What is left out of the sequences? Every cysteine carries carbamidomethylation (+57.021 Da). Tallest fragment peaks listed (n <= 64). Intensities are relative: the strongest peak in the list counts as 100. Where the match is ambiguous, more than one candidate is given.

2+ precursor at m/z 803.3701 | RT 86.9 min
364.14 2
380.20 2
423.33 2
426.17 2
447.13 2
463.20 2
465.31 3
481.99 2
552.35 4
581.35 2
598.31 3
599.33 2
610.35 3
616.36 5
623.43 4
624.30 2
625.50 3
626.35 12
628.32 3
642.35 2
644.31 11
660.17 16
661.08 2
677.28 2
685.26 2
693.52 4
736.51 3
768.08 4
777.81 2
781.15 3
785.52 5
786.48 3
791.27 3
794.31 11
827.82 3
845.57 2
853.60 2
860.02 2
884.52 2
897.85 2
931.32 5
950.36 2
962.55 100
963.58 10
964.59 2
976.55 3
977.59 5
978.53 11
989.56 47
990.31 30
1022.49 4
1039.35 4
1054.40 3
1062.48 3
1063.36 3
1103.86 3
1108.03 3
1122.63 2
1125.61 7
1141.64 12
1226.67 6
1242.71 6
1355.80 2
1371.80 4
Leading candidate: no peptide assigned
Neutral mass: 1604.726 Da

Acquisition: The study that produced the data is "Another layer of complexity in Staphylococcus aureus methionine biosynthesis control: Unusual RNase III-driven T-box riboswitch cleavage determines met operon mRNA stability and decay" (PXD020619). Sample from Staphylococcus aureus subsp. aureus str. Newman. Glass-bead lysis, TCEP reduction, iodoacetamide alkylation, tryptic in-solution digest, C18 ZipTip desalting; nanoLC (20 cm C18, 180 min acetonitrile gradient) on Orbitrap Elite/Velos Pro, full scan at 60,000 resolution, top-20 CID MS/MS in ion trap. The sample: strain: Newman; material: cells; medium: chemically defined medium without methionine; treatment: methionine addition after methionine deprivation; dose: 10 mM methionine; time: 60 min after methionine addition; method: Orbitrap Elite, label-free. The digest was prepared with trypsin. The technique used to fragment the peptides was CID. Fragment m/z values are accurate only to about 0.5.